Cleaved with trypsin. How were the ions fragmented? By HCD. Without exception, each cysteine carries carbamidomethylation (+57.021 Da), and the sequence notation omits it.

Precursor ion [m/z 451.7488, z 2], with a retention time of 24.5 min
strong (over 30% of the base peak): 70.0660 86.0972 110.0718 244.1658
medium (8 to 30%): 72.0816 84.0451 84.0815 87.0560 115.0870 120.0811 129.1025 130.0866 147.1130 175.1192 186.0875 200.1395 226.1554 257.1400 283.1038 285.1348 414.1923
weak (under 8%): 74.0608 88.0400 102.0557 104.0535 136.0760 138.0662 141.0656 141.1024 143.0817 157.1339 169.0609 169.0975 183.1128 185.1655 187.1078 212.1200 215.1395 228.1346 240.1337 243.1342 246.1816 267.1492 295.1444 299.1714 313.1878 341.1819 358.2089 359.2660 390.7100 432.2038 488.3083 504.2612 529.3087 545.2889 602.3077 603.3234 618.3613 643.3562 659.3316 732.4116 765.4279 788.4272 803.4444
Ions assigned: 110.0718: H immonium, 86.0972: L/I immonium, 70.0660: P immonium, 244.1658: y2, 147.1130: y1, 285.1348: b2, 257.1400: a2, 84.0815: K-NH3 immonium, 129.1025: y1-H2O, 130.0866: y1-NH3, 120.0811: F immonium, 87.0560: N immonium, 226.1554: y2-H2O, 414.1923: b3-H2O, 200.1395: internal IN-CO, 432.2038: b3, 765.4279: y6, 228.1346: internal IN, 358.2089: y3, 618.3613: y5, 295.1444: internal FF, 545.2889: b4, 659.3316: b5, 341.1819: y3-NH3, 267.1492: internal FF-CO
Likeliest peptide: HFFINPK, probability 0.99
Molecular formula: C45H63N11O9 | Monoisotopic mass: 901.4810 Da | Matched intensity: 69% | Bond coverage: 6 of 6 | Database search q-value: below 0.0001